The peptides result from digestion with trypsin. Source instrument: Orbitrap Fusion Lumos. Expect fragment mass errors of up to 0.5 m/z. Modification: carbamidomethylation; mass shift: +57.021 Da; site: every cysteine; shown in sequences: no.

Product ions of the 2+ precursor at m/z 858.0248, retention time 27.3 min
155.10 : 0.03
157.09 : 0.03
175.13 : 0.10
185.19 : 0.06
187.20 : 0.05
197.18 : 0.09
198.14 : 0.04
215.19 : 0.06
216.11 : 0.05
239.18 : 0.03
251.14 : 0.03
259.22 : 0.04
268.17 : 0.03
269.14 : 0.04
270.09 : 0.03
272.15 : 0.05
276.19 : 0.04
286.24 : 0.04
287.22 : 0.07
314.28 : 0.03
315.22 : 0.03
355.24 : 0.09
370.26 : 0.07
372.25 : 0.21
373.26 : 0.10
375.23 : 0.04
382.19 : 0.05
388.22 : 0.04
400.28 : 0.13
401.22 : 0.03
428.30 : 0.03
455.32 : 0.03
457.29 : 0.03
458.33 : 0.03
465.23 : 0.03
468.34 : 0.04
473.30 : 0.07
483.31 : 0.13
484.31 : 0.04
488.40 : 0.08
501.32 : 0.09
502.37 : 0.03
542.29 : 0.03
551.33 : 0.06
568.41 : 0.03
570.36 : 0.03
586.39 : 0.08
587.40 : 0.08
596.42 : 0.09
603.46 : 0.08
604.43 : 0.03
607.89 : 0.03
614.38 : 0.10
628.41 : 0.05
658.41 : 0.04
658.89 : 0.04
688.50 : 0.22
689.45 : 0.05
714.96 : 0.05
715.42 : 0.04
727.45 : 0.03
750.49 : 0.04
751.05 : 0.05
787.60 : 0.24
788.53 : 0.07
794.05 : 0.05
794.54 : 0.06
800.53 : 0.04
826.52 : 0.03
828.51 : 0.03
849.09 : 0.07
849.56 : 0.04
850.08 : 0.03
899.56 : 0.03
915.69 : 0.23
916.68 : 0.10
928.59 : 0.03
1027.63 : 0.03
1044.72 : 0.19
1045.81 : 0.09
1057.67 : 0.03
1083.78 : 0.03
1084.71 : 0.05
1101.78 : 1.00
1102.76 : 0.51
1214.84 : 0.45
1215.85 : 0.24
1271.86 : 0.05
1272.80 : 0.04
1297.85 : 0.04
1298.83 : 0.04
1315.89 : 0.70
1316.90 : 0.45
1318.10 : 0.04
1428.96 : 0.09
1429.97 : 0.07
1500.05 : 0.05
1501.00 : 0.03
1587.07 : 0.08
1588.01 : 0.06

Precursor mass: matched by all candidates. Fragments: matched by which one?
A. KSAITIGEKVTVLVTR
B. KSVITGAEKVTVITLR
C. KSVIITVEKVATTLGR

KSAITIGEKVTVLVTR (A). Matched b and y ion counts: 31 for A, 12 for B and 9 for C.

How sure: 99%
Ions assigned:
* 175.13 = y1
* 276.19 = y2
* 375.23 = y3
* 488.40 = y4
* 587.40 = y5
* 688.50 = y6
* 787.60 = y7
* 915.69 = y8
* 1044.72 = y9
* 1101.78 = y10
* 1214.84 = y11
* 1315.89 = y12
* 1428.96 = y13
* 1500.05 = y14
* 750.49 = y14++
* 1587.07 = y15
* 794.05 = y15++
* 287.22 = b3
* 400.28 = b4
* 501.32 = b5
* 614.38 = b6
* 800.53 = b8
* 928.59 = b9
* 157.09 = y1-H2O
* 570.36 = y5-NH3
* 1083.78 = y10-H2O
* 1084.71 = y10-NH3
* 1297.85 = y12-H2O
* 269.14 = b3-H2O
* 483.31 = b5-H2O
* 596.42 = b6-H2O
* 372.25 = a4
* 473.30 = a5
* 586.39 = a6
* 849.09 = precursor-H2O++
* 401.22 = b4 M+1
* 502.37 = b5 M+1
* 689.45 = y6 M+1
* 788.53 = y7 M+1
* 916.68 = y8 M+1
* 1045.81 = y9 M+1
* 1102.76 = y10 M+1
* 1215.85 = y11 M+1
* 1316.90 = y12 M+1
* 1429.97 = y13 M+1
* 1501.00 = y14 M+1
* 1588.01 = y15 M+1